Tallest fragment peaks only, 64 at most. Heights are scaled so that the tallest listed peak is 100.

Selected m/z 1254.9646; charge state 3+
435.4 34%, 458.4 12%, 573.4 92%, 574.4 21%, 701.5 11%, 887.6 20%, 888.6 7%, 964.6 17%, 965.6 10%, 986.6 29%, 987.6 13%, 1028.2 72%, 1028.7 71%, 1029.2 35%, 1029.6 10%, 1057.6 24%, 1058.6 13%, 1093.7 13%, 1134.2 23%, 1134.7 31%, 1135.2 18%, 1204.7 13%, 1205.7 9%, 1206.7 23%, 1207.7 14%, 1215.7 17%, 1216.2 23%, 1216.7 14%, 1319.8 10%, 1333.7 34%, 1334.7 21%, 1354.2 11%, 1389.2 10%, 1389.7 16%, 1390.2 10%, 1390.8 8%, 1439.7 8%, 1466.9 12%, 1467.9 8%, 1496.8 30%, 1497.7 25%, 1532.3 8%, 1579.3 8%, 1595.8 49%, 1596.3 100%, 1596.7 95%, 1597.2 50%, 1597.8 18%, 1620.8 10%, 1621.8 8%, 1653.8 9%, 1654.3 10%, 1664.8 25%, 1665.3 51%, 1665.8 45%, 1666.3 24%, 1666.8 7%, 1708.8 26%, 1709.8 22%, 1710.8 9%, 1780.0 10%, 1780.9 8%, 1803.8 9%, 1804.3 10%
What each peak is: 435.4 -> y3 +YPR, 964.6 -> y6 +K(tmt)GD, 1093.7 -> y7 +E, 1206.7 -> y8 +L, 1319.8 -> y9 +I, 1466.9 -> y10 +F, 1780.0 -> y13 +GQQ, 1028.2 -> y15^2+ +FQ, 1134.2 -> y17^2+ +PD, 1215.7 -> y18^2+ +Y, 1389.2 -> y21^2+ +AFE, 1596.3 -> y25^2+, 1653.8 -> y26^2+ +N(deam), 458.4 -> b2 +(tmt)-VE, 573.4 -> b3 +N(deam), 701.5 -> b5 +GA, 887.6 -> b6 +W, 986.6 -> b7 +V, 1057.6 -> b8 +A, 1204.7 -> b9 +F, 1333.7 -> b10 +E, 1496.8 -> b11 +Y, 1665.3 -> b25^2+, 1708.8 -> b13 or y27-18^2+, 574.4 -> b3 13C, 888.6 -> b6 13C, 965.6 -> y6 13C, 987.6 -> b7 13C, 1058.6 -> b8 13C, 1205.7 -> b9 13C, 1207.7 -> y8 13C, 1334.7 -> b10 13C, 1467.9 -> y10 13C, 1497.7 -> b11 13C, 1780.9 -> y13 13C
Possible identities: {"(tmt)-VEN(deam)GAWVAFEYPDFQGQQFILEK(tmt)GDYPR": 0.98}
Modifications: a TMT 6/10/11-plex tag on the N-terminus, deamidation on N3 and a TMT 6/10/11-plex tag on K23
Theoretical neutral mass: 3761.8772 Da
Matched intensity: 56%
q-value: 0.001
Protein match: Beta-crystallin A2 (CRYBA2, P26444)
Stretches of unproven order: V1-E2, G4-A5, P12-D13, F14-Q15, G16-Q18, K23-D25, Y26-R28

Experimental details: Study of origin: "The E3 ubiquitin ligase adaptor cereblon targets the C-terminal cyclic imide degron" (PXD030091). Organisms in this study: Homo sapiens and Bos taurus. The study maps C-terminal cyclic imide post-translational modifications in proteins and tests whether the E3 ligase adaptor cereblon recognises them as degrons. Proteomes of tissues (red blood cells, bovine lens) and human cell lines were profiled by TMT-labelled quantitative proteomics to see how cereblon regulates these modifications globally. Conditions of this sample: material: eye lens; extract: tryptic peptides, high-pH reversed-phase fraction; fraction: 4. The peptides result from digestion with trypsin. Acquisition details: instrument Orbitrap Fusion Lumos, fragmentation CID. Fragment m/z values are accurate only to about 0.5.